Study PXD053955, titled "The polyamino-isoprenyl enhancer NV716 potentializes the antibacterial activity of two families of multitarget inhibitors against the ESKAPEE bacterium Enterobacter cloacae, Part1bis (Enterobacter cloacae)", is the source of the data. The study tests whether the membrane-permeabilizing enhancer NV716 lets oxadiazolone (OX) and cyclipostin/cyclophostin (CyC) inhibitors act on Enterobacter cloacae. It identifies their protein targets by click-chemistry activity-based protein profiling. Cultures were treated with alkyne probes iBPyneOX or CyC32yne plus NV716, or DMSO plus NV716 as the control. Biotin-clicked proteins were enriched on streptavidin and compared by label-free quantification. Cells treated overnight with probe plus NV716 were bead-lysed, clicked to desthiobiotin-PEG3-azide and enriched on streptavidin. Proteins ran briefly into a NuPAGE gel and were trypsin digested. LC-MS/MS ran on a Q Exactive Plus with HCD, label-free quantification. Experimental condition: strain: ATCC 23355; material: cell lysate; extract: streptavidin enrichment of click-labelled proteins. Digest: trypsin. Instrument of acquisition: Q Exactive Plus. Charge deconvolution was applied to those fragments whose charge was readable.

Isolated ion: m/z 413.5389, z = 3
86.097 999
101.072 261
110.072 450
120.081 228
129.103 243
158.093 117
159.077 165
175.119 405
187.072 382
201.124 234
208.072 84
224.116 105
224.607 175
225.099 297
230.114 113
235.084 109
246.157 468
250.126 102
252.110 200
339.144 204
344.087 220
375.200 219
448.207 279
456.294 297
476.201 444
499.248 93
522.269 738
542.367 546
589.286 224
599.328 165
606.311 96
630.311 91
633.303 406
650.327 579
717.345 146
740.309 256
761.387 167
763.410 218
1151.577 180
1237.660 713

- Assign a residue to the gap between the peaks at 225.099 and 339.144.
  The residue mass of asparagine (N) is 114.043, which matches the gap of 114.045.

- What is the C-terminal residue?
  Arginine, written R.

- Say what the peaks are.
  86.10 (imm(L/I)), 101.07 (imm(Q)), 110.07 (imm(H)), 120.08 (imm(F)), 158.09 (y(1)-NH3), 175.12 (y(1)), 224.12 (internal HN-CO), 225.10 (b(2)), 246.16 (y(2)), 252.11 (internal HN), 339.14 (b(3)), 375.20 (y(3)), 448.21 (a(4)), 476.20 (b(4)), 499.25 (y(8)-NH3 2+), 522.27 (y(4)), 589.29 (b(5)), 633.30 (y(5)-NH3), 650.33 (y(5)), 717.35 (b(6)), 763.41 (y(6)), 1151.58 (y(9))

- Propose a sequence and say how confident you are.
  SHNHLQFEAR, almost certain

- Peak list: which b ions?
  b2, b3, b4, b5 and b6.

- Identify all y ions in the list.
  y1, y2, y3, y4, y5, y6 and y9.

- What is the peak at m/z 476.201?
  Identity of m/z 476.201: b(4) - the first 4 residues (SHNH), charge 1+.